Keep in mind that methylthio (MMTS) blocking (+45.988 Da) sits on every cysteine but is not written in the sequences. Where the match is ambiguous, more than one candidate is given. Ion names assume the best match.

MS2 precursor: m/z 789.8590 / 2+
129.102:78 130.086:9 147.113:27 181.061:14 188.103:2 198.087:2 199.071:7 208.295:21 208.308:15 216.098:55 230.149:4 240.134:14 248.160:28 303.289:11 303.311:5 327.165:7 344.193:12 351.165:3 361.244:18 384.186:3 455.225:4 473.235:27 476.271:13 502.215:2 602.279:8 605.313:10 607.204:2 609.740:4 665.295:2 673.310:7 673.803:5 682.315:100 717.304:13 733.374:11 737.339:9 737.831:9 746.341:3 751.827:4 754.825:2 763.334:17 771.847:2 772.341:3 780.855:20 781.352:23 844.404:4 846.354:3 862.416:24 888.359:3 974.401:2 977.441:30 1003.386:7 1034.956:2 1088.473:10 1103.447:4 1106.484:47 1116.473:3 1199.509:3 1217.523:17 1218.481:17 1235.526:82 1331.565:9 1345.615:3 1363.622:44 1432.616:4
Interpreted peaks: y1 +K (147.113), y2 +T (248.160), y3 +L (361.244), y4 +D (476.271), y5 +E (605.313), y6 +Q (733.374), y7 +E (862.416), y8 +D (977.441), y9 +E (1106.484), y10 +E (1235.526), y11 +K (1363.622), y11++ (682.315), y12++ +Q (746.341), b2 +SQ (216.098), b3 +K (344.193), b4 +E (473.235), b5 +E (602.279), b6 +D (717.304), b7 +E (846.354), b8 +Q (974.401), b9 +E (1103.447), b10 +D (1218.481), b10++ (609.740), b11 +L (1331.565), b12 +T (1432.616), y1-H2O (129.102), y1-NH3 (130.086), y2-H2O (230.149), y7-H2O (844.404), y9-H2O (1088.473), y10-H2O (1217.523), y11-H2O (1345.615), y11-H2O++ (673.310), y11-NH3++ (673.803), y12-H2O++ (737.339), y12-NH3++ (737.831), b2-H2O (198.087), b2-NH3 (199.071), b3-NH3 (327.165), b4-H2O (455.225), a2 (188.103), parent-H2O++ (780.855), parent-NH3++ (781.352), KEED internal (502.215)
Matches:
#1 SQKEEDEQEDLTK (99%)
Molecular formula: C63H103N17O30; Monoisotopic mass: 1577.7057 Da; Mass error: -1.4 ppm; Matched intensity: 86%; Stretches of unproven order: none

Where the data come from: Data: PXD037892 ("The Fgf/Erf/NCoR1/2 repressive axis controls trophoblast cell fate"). Source organism: Mus musculus. Anti-FLAG M2 co-immunoprecipitation from nuclear extracts of Tbl1x-3xFlag trophoblast stem cells; on-bead trypsin/LysC digestion; nano RSLC coupled to Orbitrap Fusion Lumos or Q Exactive HF. Sample details: strain: TSGFP trophoblast stem cell line; material: trophoblast stem cells; genotype: Tbl1x-3xFlag overexpression; treatment: PD0325901; dose: 3 µM; extract: anti-FLAG co-immunoprecipitation of nuclear extract, on-bead digest; method: Q Exactive HF. Cleaved with trypsin. Fragmentation was done with HCD.